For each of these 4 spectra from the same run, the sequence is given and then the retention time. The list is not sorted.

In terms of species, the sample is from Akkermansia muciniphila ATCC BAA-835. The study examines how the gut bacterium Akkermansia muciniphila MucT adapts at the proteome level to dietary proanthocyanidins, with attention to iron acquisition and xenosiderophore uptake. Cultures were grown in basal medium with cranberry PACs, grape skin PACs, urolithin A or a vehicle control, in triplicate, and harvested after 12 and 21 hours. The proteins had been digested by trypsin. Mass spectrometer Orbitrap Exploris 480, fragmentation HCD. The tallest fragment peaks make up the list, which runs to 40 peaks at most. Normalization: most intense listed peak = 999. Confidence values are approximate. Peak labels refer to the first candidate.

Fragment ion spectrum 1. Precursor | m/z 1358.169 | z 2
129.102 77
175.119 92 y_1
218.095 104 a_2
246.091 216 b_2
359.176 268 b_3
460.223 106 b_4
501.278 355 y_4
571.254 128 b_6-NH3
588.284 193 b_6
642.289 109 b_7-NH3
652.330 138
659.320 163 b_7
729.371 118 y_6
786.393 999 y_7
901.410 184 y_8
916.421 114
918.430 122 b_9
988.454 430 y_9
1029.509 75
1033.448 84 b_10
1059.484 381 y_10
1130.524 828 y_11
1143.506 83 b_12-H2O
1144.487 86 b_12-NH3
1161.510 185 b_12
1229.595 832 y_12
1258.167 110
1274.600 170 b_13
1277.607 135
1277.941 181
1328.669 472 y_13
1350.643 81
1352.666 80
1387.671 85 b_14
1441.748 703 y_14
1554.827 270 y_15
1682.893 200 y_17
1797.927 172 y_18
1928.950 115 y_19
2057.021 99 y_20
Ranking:
  NMITGAAQMDGAILVVAASDGPMPQTR, confident
RT (min): 46.3

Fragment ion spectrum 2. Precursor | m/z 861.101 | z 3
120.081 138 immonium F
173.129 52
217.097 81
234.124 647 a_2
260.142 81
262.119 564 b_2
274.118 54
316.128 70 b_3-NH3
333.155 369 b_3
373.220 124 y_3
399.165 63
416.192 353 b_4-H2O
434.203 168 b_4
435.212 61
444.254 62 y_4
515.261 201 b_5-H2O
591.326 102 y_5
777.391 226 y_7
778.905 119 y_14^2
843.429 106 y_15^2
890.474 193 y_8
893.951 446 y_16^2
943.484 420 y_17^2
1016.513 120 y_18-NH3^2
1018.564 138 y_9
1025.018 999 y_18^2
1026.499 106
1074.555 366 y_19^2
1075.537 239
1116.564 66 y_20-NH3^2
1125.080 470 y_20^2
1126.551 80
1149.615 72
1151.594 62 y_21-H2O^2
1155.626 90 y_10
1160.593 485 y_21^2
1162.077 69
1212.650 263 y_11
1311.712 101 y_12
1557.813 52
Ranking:
  NFATVYVTENMVGHKLGEFAPTR, confident
RT (min): 36.3

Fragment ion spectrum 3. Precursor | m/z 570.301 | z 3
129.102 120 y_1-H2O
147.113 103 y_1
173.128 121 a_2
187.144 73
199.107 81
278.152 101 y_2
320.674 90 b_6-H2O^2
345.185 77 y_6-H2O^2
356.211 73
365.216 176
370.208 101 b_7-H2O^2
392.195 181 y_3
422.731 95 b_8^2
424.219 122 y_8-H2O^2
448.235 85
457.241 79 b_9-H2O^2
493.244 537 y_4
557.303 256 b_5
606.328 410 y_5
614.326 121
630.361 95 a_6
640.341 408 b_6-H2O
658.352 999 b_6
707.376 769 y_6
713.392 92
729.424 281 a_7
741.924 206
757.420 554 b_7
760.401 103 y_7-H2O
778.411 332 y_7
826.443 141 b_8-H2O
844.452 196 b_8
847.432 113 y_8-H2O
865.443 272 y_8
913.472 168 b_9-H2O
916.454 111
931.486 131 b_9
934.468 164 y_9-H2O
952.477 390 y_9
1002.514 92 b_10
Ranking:
  SLRAETVSSATLTNMK, confident
RT (min): 21.6

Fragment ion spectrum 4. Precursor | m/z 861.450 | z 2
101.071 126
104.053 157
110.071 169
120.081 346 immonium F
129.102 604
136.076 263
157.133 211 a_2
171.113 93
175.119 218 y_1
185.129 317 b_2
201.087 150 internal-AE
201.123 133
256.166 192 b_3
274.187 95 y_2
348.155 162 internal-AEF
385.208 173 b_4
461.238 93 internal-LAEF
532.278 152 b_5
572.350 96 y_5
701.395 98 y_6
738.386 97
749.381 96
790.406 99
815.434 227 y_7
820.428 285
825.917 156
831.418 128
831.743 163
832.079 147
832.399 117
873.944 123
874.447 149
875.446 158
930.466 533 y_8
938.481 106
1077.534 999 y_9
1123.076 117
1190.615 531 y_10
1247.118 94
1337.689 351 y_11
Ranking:
  ALAEFLFDNENAIVR, confident
RT (min): 43.0